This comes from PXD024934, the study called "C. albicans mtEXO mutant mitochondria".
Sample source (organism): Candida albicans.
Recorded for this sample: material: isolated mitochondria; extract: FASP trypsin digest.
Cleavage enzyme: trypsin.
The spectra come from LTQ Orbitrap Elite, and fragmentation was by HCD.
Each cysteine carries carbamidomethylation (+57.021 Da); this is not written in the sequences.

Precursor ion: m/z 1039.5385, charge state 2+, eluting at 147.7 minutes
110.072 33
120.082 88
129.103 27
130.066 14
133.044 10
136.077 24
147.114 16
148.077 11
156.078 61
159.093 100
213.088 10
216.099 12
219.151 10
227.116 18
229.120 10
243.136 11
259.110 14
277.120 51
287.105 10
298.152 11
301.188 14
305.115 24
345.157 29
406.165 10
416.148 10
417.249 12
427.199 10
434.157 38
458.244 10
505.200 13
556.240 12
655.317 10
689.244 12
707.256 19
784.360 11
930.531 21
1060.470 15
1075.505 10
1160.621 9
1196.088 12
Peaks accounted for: y1 +K 147.114, y4 +GNV 417.249, y9 930.531, b3 +SAW 345.157, b4 +L 458.244, y1-18 129.103, b6-18 655.317, Imm-W 159.093
ID: SAWLNTNMMVGELTLGNVK (75%) or something unlisted (25%)